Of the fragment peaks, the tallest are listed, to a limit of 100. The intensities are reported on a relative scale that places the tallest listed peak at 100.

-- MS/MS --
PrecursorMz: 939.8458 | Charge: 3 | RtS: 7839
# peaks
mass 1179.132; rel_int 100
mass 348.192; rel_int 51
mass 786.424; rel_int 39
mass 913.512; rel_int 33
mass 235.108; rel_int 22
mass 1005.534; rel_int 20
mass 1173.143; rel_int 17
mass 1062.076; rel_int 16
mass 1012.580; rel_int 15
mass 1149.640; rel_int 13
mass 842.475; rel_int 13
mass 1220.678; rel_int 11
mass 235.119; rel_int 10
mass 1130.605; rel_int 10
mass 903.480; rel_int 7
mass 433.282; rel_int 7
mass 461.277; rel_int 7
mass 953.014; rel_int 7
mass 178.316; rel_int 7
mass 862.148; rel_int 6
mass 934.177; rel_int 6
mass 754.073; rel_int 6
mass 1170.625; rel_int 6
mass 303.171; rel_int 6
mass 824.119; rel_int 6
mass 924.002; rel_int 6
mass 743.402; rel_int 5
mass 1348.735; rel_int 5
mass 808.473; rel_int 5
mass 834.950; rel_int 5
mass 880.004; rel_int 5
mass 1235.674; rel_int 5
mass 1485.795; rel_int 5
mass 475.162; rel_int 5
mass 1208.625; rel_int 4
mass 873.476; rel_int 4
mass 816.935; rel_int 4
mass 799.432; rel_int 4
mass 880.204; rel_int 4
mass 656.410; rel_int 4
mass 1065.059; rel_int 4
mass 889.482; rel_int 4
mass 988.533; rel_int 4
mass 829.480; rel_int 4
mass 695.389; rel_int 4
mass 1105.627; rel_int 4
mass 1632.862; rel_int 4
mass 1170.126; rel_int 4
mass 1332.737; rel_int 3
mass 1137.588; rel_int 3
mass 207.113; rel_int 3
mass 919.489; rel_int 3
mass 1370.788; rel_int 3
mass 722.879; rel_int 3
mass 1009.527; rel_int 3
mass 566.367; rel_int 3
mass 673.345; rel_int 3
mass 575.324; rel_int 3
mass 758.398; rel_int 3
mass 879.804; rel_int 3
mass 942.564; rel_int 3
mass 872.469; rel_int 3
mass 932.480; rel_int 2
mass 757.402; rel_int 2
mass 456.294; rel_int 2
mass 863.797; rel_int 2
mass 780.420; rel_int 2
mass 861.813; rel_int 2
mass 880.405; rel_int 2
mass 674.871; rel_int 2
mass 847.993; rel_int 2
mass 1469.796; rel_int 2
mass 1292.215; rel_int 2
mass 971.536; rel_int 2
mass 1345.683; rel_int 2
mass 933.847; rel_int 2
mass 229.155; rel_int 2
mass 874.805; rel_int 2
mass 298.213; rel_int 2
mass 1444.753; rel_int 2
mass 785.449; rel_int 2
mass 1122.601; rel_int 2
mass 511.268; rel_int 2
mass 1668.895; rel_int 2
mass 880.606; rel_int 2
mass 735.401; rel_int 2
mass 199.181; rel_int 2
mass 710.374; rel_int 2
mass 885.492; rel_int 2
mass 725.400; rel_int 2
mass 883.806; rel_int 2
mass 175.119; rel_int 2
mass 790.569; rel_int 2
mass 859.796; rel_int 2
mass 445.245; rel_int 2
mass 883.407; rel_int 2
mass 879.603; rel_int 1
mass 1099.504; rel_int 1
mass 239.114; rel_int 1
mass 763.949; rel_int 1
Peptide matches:
1. YALLPHLYTLFHQAHVAGETVARPL	99%
Mods: none
Elemental formula: C133H201N35O33
Calculated mass: 2816.5126 Da
Precursor mass error: +1.1 ppm
Share of listed intensity explained: 73%
Bonds covered: 21 of 24
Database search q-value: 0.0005
Protein: Lysosomal alpha-glucosidase (GAA, P10253)
Position in protein: 703-727
Measured neutral mass: 2816.516 Da
Peptide ends: one end was not made by the enzyme
Interpreted peaks: y(2) 229.16, y(4) 456.29, y(6) 656.41, y(7) 785.45, y(8) 842.48, y(9) 913.51, y(10) 1012.58, y(11) 1149.64, y(11)++ 575.32, y(12) 1220.68, y(13) 1348.74, y(13)++ 674.87, y(14) 1485.80, y(14)++ 743.40, y(15) 1632.86, y(15)++ 816.94, y(16)++ 873.48, y(17)++ 924.00, y(18)++ 1005.53, y(19)++ 1062.08, y(20)++ 1130.61, y(21)++ 1179.13, y(22)++ 1235.67, y(22)+++ 824.12, y(23)++ 1292.22, y(23)+++ 861.81, y(24)+++ 885.49, b(2) 235.11, b(3) 348.19, b(4) 461.28, b(6) 695.39, b(7) 808.47, b(8) 971.54, b(11) 1332.74, b(12) 1469.80, b(12)++ 735.40, b(13)++ 799.43, b(14) 1668.90, b(14)++ 834.95, b(15)++ 903.48, b(16)++ 953.01, b(17)++ 988.53, y(21)-H2O++ 1170.13, y(21)-NH3++ 1170.63, b(22)-NH3++ 1208.63, a(2) 207.11, a(4) 433.28, p-H2O+++ 933.85, p-NH3+++ 934.18, internal PH 235.12, internal ALL 298.21, internal PHLY 511.27, internal PHLYTL 725.40, y(23)+++ iso1 862.15

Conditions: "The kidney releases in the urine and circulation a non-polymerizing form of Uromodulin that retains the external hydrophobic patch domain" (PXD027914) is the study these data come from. Derived from Homo sapiens. Conditions of this sample: method: Orbitrap Fusion Lumos, trypsin digest, EThcD. For digestion, trypsin was used. Fragmentation was carried out by HCD.